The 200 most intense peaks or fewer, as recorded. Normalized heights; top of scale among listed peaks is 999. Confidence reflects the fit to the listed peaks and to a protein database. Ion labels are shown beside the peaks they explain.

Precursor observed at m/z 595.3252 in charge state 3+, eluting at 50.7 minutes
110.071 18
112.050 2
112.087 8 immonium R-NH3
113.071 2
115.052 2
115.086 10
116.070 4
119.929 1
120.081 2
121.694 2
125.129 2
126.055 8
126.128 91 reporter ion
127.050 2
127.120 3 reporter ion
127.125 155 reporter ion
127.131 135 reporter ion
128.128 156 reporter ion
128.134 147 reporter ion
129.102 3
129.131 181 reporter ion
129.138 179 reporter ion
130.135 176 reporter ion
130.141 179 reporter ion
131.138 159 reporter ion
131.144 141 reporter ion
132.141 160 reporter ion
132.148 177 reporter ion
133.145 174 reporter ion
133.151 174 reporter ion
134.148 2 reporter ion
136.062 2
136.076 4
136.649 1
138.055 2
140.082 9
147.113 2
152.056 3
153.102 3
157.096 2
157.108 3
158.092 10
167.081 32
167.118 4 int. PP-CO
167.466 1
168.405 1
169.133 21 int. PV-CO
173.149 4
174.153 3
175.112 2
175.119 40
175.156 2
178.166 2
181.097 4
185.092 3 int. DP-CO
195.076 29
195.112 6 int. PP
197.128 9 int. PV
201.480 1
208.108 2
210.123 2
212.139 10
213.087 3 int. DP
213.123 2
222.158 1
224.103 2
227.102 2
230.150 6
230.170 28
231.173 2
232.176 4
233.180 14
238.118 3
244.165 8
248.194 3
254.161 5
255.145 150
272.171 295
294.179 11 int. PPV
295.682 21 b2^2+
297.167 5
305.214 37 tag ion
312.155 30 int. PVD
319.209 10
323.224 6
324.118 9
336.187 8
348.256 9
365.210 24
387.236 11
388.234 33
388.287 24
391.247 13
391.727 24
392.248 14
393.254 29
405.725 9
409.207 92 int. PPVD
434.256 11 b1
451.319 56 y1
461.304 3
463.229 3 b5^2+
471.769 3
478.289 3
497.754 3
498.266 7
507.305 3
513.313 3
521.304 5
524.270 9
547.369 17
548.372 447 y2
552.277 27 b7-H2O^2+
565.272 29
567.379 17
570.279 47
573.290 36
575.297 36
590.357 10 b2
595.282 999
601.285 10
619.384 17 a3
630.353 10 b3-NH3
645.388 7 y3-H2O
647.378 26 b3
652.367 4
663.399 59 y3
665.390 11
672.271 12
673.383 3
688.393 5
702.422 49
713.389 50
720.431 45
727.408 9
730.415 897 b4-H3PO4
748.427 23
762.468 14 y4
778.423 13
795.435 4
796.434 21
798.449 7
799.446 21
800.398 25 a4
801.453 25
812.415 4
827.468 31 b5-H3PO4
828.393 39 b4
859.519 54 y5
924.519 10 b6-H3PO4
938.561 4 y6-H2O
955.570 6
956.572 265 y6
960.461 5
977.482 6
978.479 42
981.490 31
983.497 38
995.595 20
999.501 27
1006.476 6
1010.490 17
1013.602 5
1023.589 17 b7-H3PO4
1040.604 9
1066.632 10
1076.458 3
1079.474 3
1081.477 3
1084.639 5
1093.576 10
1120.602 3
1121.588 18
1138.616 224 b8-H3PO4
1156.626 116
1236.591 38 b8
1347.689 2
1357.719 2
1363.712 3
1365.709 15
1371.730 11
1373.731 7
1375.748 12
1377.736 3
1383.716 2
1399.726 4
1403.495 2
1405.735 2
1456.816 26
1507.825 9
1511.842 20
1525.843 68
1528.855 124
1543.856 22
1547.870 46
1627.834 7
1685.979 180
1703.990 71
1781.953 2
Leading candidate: [TMTpro]-ERGT[Phospho]PPVDPK[TMTpro] (prob. 0.99)
Mods: a TMTpro tag on the N-terminus, phosphorylation on T4 and a TMTpro tag on K10; Formula: C63[13C]14H129N16[15N]4O25P; Backbone bonds with an ion: 9 of 9; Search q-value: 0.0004; Measured neutral mass: 1782.954 Da; Residues the ladder does not order: none

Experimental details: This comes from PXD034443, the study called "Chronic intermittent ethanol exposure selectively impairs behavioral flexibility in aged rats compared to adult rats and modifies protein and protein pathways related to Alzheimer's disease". Sample: Rattus norvegicus. Experimental condition: material: hippocampus; time: aged (70 weeks old at start); extract: phosphopeptide enrichment; tmt mix: ethanol gavage and water gavage rats; fraction: 4. The protein sample was treated with trypsin for digestion. The peptides were measured on Q Exactive HF.